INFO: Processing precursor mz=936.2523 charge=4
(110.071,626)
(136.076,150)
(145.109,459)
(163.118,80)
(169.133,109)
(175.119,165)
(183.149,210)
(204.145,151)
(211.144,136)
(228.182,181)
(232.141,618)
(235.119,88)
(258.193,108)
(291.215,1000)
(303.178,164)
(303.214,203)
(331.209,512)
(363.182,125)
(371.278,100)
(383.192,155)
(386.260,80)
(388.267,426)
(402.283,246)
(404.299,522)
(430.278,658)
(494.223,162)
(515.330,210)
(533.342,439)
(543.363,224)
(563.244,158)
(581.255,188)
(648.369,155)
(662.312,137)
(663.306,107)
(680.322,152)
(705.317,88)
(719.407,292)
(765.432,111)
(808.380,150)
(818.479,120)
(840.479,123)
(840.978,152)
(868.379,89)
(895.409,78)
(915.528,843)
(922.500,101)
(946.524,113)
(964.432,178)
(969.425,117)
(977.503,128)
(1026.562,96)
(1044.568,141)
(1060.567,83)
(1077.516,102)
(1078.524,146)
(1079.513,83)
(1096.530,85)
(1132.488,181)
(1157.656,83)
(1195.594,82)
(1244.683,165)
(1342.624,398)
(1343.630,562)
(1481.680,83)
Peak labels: 291.215 = y1, 404.299 = y2, 533.342 = y3, 648.369 = y4, 719.407 = y5, 818.479 = y6, 915.528 = y7, 1044.568 = y8, 1157.656 = y9, 1244.683 = y10, 840.479 = y12^2+, 946.524 = y14^2+, 1060.567 = y16^2+, 232.141 = b1, 331.209 = b2, 430.278 = b3, 543.363 = b4, 515.330 = y3-H2O, 1026.562 = y8-H2O, 204.145 = a1, 303.214 = a2, 402.283 = a3, 183.149 = internal IP-CO, 211.144 = internal IP, 383.192 = internal PDGI, 110.071 = immonium H, 136.076 = immonium Y, 145.109 = whole tag, 840.978 = y12^2+ 13C
Leading candidate: [iTRAQ4plex]-SVVLM[Oxidation]SHLGRPDGIPMPDK[iTRAQ4plex]YSLEPVADELK[iTRAQ4plex] 0.90; or [iTRAQ4plex]-SVVLMSHLGRPDGIPM[Oxidation]PDK[iTRAQ4plex]YSLEPVADELK[iTRAQ4plex] 0.05
Modifications: an iTRAQ 4-plex tag on the N-terminus, oxidation on M5, an iTRAQ 4-plex tag on K19 and an iTRAQ 4-plex tag on K30
Elemental formula: C158[13C]9H273N40[15N]3O49S2
Precursor error: -1.2 ppm
Matched intensity: 63%
Cleavages seen: 17 of 29
Protein match: Phosphoglycerate kinase 2 (Pgk2, P09041)
Location: 57-86

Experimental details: Organism of origin: Mus musculus. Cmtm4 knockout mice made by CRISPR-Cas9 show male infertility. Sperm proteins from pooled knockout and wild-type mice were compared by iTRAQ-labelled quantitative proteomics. Conditions of this sample: material: sperm; itraq mix: Cmtm4 knockout and wild type. Digestion of the proteins employed trypsin. Spectra were acquired on Q Exactive.